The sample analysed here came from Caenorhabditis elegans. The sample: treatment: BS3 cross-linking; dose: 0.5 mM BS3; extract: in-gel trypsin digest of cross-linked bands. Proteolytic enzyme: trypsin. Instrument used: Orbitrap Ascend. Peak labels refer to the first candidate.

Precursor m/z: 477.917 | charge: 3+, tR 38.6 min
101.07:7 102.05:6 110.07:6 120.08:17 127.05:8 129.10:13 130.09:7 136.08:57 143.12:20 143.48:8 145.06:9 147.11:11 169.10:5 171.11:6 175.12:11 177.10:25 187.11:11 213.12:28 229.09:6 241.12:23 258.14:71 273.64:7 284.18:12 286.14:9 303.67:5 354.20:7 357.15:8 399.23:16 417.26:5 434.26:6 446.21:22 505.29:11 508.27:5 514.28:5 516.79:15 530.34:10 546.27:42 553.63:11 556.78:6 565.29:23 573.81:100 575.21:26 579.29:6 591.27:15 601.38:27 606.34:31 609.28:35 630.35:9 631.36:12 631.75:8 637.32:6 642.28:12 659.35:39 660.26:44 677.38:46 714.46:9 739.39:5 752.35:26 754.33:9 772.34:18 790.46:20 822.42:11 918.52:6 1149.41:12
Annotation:
101.07: Q immonium
129.10: y1-H2O
130.09: y1-NH3
145.06: a1
147.11: y1
258.14: a2
286.14: b2
303.67: y5 2+
357.15: internal-NNQ
434.26: y3
505.29: y4
508.27: y9-NH3 2+
516.79: y9 2+
565.29: y10-NH3 2+
573.81: y10 2+
606.34: y5
630.35: y11 2+
642.28: b5
677.38: y6
790.46: y7
918.52: y8
Match: D(cam)LNNQLATAMRK
Match probability: 50%
Could also be: (cam)-DLNNQLATAMRK (prob. 40%)
Too few site-determining ions to place the modification firmly.
Protein match: Mitotic chromosome and X-chromosome-associated protein mix-1 (mix-1, Q09591); Position in protein: 729-740; Taxon: Caenorhabditis elegans; Precursor neutral mass: 1430.729 Da